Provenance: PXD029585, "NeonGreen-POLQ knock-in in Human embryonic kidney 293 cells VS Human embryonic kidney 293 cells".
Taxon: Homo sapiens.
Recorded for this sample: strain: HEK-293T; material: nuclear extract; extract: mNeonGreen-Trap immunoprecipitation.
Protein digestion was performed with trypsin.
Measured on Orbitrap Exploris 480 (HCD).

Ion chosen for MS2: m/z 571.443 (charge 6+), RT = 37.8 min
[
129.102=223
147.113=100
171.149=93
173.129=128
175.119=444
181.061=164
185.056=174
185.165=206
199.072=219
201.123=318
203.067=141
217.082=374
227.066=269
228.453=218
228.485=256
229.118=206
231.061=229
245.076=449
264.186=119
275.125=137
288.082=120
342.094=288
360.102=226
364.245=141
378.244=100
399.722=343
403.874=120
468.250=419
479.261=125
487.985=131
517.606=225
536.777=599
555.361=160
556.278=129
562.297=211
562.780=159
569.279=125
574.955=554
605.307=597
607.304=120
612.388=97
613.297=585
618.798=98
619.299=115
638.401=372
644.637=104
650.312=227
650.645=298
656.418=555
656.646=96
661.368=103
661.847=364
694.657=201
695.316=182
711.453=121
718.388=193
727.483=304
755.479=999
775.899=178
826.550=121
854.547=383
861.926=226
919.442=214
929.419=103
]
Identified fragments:
mz,ion
175.119,y1
562.297,y5
661.368,y6
399.722,y7++
468.250,y8++
536.777,y9++
605.307,y10++
403.874,y10+++
661.847,y11++
718.388,y12++
479.261,y12+++
775.899,y13++
517.606,y13+++
861.926,y15++
574.955,y15+++
919.442,y16++
613.297,y16+++
694.657,y18+++
555.361,b5
656.418,b6
755.479,b7
378.244,b7++
854.547,b8
638.401,b6-H2O
185.165,a2
727.483,a7
826.550,a8
173.129,internal-VT-CO
201.123,internal-VT
203.067,internal-DD-CO
217.082,internal-ED-CO
227.066,internal-ED-H2O
229.118,internal-VE
231.061,internal-DD
245.076,internal-ED
275.125,internal-HH
288.082,internal-DGD
342.094,internal-EDD-H2O
360.102,internal-EDD
Likeliest peptide: LVRSVTVVEDDEDEDGDDLLHHHHVSGSRR
How sure: 0.99
Competing matches: none close
Elemental formula: C141H223N47O53; Bonds covered: 17 of 29; Protein match: Isoform C of Prelamin-A/C (LMNA, P02545-2); Neutral mass: 3422.614 Da; Order not shown by the fragments: L1-V5, E9-E12, D13-E14, G16-D17, S26-R29